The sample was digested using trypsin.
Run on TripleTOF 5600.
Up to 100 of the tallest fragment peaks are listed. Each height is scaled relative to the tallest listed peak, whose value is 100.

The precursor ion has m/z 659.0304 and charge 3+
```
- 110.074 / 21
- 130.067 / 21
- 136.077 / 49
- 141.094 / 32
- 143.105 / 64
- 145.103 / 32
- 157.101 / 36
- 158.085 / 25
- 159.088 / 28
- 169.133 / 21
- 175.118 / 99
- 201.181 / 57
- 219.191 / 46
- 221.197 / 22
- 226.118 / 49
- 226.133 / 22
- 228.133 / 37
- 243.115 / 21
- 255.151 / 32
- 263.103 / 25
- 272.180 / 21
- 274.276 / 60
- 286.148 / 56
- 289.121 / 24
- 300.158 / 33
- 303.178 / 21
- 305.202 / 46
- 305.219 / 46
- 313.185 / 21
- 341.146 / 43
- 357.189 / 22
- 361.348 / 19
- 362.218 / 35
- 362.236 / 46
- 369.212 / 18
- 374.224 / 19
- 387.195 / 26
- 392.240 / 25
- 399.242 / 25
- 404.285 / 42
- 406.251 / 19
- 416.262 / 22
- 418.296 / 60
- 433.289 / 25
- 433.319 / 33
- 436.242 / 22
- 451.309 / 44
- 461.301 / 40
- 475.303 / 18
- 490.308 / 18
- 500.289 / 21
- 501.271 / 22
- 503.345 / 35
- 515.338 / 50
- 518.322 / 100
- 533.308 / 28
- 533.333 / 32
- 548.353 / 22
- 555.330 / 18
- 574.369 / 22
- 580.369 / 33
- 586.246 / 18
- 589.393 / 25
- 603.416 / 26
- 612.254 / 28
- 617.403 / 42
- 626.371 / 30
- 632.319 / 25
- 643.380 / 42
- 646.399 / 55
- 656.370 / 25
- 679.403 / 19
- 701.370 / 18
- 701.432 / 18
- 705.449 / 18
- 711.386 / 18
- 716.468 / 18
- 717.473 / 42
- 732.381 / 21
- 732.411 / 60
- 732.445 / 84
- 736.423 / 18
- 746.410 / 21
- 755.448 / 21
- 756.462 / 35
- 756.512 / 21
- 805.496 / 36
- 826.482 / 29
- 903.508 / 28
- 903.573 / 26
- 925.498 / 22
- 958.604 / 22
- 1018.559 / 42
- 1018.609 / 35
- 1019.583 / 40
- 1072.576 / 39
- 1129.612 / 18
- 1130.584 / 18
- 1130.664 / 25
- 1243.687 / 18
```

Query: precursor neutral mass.
1974.069 Da [(m/z − 1.00728) × 3].

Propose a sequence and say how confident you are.
[+304.2054]-GVGVDPQDFLQVLQR
Posterior probability: 0.99

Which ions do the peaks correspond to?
[(175.118, "y1"), (303.178, "y2"), (416.262, "y3"), (515.338, "y4"), (643.380, "y5"), (756.462, "y6"), (1018.559, "y8"), (1243.687, "y10"), (362.236, "b1"), (461.301, "b2"), (518.322, "b3"), (617.403, "b4"), (732.411, "b5"), (1072.576, "b8"), (286.148, "y2-NH3"), (399.242, "y3-NH3"), (626.371, "y5-NH3"), (501.271, "y8-NH3++"), (1129.612, "y9-NH3"), (589.393, "a4"), (341.146, "internal DPQ")]

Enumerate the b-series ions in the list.
b1, b2, b3, b4, b5 and b8.

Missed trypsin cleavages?
None present.

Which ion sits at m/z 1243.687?
m/z 1243.687 = y10; the last 10 residues (PQDFLQVLQR), charge 1+.